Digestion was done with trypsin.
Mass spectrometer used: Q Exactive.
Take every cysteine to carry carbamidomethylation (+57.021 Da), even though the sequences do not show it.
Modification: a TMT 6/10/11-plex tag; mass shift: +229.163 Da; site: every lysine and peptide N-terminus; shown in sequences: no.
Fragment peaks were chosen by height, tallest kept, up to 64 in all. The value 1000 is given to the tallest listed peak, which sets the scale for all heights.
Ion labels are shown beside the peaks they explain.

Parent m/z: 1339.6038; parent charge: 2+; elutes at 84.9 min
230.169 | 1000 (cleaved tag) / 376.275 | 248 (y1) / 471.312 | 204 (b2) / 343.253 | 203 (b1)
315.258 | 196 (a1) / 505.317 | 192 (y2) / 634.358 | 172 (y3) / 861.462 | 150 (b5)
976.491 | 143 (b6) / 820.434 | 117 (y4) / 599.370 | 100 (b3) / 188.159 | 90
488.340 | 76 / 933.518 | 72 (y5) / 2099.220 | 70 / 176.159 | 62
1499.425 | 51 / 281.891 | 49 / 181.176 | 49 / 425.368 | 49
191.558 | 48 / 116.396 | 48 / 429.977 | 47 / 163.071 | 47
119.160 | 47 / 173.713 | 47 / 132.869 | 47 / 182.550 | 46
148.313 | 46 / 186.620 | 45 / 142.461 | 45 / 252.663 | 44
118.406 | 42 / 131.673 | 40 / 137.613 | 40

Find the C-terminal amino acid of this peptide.
It is lysine (K).

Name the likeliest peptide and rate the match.
IQQFDDGGS[+79.9663]DEEDIWEEK
Confidence in the match: 99%

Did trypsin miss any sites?
Zero missed sites.

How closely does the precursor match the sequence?
The expected m/z is 1339.5992, making the error +3.4 ppm.